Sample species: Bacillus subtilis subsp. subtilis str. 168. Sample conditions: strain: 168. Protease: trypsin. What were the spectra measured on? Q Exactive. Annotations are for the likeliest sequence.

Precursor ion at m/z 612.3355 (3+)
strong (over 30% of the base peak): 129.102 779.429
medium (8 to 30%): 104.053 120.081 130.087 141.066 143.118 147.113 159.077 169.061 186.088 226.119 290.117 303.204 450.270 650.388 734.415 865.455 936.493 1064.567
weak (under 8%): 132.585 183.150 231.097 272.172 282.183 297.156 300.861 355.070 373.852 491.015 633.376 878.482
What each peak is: 129.102 (y1-18), 779.429 (y7), 147.113 (y1), 130.087 (y1-17), 450.270 (y4), 650.388 (y6), 303.204 (y3), 186.088 (b2), 1064.567 (y10), 120.081 (immonium F), 169.061 (b2-17), 282.183 (y5^2+), 878.482 (y8), 297.156 (b3-17)
Interpretation: ANKTEVKDAVESIFGVK, very high
Modified residues: none; Chemical formula: C81H135N21O27; Intensity explained: 59%; From protein: Large ribosomal subunit protein uL23 (rplW, P42924); Observed mass: 1833.985 Da